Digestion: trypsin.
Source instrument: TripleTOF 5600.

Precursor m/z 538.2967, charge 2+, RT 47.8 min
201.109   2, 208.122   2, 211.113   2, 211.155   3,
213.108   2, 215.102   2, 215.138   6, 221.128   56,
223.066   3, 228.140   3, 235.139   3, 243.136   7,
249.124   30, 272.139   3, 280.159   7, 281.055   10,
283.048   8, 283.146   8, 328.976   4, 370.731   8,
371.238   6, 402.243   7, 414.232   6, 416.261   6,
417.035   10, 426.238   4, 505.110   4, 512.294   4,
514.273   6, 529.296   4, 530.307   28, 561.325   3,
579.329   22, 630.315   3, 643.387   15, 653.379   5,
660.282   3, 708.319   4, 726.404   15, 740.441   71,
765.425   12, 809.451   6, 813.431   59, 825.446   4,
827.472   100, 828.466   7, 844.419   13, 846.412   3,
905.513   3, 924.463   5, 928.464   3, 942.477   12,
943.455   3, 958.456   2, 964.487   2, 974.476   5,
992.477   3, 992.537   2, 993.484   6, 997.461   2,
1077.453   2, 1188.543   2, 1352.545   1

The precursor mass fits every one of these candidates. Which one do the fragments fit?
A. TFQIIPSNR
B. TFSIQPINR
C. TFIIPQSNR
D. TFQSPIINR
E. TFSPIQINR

TFSPIQINR, option E. Tally of matched b and y ions: 2 for A, 5 for B, 2 for C, 3 for D and 7 for E.

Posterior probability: 0.99
Ions assigned:
- y3+ +INR, 402.243
- y4+ +Q, 530.307
- y5+ +I, 643.387
- y6+ +P, 740.441
- y6++, 370.731
- y7+ +S, 827.472
- b2+ +TF, 249.124
- y2-NH3+, 272.139
- y4-H2O+, 512.294
- y7-H2O+, 809.451
- a2+, 221.128
- prec-H2O++, 529.296